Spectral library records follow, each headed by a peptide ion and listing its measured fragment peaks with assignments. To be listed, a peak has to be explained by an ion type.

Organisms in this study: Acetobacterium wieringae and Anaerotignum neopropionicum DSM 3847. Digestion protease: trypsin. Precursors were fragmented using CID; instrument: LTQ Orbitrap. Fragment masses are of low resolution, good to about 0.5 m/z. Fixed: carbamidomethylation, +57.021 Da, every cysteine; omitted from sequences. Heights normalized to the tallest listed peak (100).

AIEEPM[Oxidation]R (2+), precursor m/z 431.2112
157.08; 13 [a2 or y1-H2O],
184.96; 17 [b2],
314.17; 2 [b3],
330.16; 11 [y5-H2O 2+],
339.23; 7 [y5 2+],
395.72; 4 [y6 2+],
419.43; 21 [y3],
421.99; 14 [parent-H2O 2+],
443.22; 4 [b4],
548.33; 22 [y4],
677.41; 100 [y5],
678.36; 1 [y5 isotope]
P(correct): 99%

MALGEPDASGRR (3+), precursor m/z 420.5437
203.11; 8 [b2],
273.78; 5 [y5 2+],
316.35; 5 [b3],
379.87; 8 [y7 2+],
444.30; 3 [y8 2+],
472.87; 41 [y9 2+],
529.26; 100 [y10 2+],
546.39; 1 [y5],
564.94; 46 [y11 2+]
P(correct): 99%